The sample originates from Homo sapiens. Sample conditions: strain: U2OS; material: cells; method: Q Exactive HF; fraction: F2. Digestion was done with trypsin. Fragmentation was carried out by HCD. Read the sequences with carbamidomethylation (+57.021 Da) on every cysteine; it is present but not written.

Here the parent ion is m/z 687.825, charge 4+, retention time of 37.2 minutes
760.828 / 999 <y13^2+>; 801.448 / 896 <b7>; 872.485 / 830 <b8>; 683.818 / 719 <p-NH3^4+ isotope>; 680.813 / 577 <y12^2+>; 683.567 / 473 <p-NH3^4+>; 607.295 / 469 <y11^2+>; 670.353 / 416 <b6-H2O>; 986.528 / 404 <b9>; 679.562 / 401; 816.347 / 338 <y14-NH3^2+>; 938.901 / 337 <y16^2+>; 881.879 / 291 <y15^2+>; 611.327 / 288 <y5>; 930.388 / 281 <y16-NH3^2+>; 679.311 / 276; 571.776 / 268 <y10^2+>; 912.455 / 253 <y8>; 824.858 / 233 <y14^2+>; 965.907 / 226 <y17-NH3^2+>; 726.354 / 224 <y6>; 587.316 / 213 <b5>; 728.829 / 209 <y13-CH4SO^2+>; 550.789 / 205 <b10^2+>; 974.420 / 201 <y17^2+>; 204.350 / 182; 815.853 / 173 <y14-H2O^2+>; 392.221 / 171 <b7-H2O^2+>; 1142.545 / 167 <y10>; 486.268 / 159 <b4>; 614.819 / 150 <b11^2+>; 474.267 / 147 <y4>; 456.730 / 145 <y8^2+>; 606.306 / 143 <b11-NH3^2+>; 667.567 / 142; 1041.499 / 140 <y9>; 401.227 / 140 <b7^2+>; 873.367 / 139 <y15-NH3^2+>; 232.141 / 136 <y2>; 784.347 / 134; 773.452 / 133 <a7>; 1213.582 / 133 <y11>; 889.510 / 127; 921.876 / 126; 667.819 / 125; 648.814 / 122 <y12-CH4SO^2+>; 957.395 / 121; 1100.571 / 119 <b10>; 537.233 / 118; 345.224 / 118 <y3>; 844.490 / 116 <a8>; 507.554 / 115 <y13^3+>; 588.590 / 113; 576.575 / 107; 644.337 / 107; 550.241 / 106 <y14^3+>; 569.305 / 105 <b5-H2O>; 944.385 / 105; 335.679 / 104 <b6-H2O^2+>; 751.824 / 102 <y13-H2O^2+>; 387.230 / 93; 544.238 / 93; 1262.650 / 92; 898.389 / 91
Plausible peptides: {"SREITTLANNQCM[+15.9949]ATESVDHELGR": "secure"}
Cleavages seen: 17 of 23; Protein match: Histone-lysine N-methyltransferase EHMT1 (EHMT1, Q9H9B1); Location: 529-552; Measured neutral mass: 2747.271 Da; Residues whose order the peaks leave open: S1-I4, T6-L7, S17-V18, G23-R24